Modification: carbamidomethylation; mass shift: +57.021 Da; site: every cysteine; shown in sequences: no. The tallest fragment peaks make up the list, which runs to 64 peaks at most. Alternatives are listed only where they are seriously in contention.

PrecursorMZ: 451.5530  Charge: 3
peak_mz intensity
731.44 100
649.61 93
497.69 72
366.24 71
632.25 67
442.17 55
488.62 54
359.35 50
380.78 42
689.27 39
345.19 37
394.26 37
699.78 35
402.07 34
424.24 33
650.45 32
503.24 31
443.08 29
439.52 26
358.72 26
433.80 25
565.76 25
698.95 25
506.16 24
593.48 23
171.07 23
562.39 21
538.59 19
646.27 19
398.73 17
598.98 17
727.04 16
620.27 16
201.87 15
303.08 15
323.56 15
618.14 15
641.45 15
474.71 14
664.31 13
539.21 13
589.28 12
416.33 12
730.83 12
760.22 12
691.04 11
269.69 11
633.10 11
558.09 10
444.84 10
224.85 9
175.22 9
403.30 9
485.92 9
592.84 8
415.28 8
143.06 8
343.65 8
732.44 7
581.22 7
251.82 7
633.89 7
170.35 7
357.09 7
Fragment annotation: 497.69 b10++ | 359.35 y3 | 380.78 b8++ | 689.27 b7 | 345.19 b7++ | 424.24 b9++ | 506.16 y4 | 598.98 y12++ | 618.14 b6 | 664.31 y6 | 760.22 b8 | 175.22 y1
ID: RPGSM[+31.9898]GAASFPSR
How sure: 85%
Competing matches: something else (15%)
Modified residues: dioxidation on M5
Molecular formula: C55H89N19O19S
Precursor mass error: +5.1 ppm
Matched intensity: 23%
Backbone bonds with an ion: 7 of 12
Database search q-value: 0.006
Source protein: Large ribosomal subunit protein uL3 (rplC, A0A2T5IPA3)
Residues: 142-154
Neutral mass: 1351.637 Da

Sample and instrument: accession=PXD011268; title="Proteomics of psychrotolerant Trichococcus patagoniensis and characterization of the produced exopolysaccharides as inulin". The sample is from Trichococcus patagoniensis. Recorded for this sample: strain: DSM 18806T; material: cells; treatment: growth at 0 °C; extract: French press lysate, in-gel tryptic digest; fraction: gel slice d. Enzymatic digestion was performed using trypsin. The peptide ions were fragmented by CID; the mass spectrometer was LTQ Orbitrap. Fragment tolerance: 0.5 m/z.